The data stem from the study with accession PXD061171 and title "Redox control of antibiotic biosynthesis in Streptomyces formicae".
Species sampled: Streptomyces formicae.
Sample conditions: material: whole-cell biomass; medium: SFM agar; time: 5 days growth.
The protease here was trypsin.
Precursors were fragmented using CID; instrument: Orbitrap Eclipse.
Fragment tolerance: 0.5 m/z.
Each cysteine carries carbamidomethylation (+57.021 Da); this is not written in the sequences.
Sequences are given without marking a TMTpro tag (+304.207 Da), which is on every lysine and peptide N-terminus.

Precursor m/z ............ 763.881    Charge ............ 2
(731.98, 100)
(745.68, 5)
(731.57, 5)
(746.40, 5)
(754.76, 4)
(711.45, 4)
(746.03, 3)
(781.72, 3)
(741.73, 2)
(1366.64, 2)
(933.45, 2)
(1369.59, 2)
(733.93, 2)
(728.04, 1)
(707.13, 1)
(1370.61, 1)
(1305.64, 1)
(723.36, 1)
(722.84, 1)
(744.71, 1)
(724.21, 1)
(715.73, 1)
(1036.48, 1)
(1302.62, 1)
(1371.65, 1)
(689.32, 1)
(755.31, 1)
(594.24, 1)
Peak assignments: 754.76 -> parent-18^2+
Peptide: GESGGQISGQM(+15.99)R
Assignment confidence: 90%
Modifications: oxidation on M11
Elemental formula: C54[13C]7H104N18[15N]2O23S
Bonds covered: 0 of 11
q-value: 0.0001
Protein: Valine--tRNA ligase (valS, A0A291Q8K4)
Taxon: Streptomyces formicae
Observed mass: 1525.747 Da